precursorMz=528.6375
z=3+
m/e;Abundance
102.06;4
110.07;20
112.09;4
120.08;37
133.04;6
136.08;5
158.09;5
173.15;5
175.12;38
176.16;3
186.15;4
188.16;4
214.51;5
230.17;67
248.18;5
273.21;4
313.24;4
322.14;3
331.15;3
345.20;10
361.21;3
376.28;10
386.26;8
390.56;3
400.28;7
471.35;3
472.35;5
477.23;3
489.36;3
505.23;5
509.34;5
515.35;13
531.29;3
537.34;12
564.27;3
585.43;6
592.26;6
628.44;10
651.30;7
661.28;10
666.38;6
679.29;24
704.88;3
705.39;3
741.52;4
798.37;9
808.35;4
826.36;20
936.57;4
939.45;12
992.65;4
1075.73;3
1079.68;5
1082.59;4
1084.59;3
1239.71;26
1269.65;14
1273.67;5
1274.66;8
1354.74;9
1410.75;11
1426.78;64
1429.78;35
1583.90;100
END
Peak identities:
mz,ion
175.12,y1
992.65,y6
1079.68,y7
1239.71,y8
345.20,b1
505.23,b2
592.26,b3
679.29,b4
826.36,b5
939.45,b6
158.09,y1-NH3
515.35,y2-NH3
628.44,y3-NH3
741.52,y4-NH3
661.28,b4-H2O
808.35,b5-H2O
477.23,a2
564.27,a3
651.30,a4
798.37,a5
1583.90,p
322.14,SSF internal
112.09,Imm-R-NH3
120.08,Imm-F
133.04,Imm-C(cam)
230.17,tag ion
Best candidate: (tmt)-N(deam)C(cam)SSFLIK(tmt)R
Match confidence: high, 99%
Elemental formula: C64[13C]8H120N16[15N]2O19S; Share of listed intensity explained: 59%; Cleavages seen: 7 of 8; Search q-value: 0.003; Protein's organism: Homo sapiens

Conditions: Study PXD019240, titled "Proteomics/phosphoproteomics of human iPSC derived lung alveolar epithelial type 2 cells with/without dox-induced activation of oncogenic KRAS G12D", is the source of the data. Taxon: Homo sapiens. Sample details: strain: iPSC line with NKX2-1 GFP and SFTPC tdTomato reporters; material: iPSC-derived alveolar epithelial type 2 cells; genotype: doxycycline-inducible KRAS G12D in AAVS1; extract: whole proteome; tmt mix: doxycycline vs vehicle. The sample was digested using trypsin. Acquisition instrument: Q Exactive HF-X. The software merged each recognised isotope cluster into one peak at charge 1.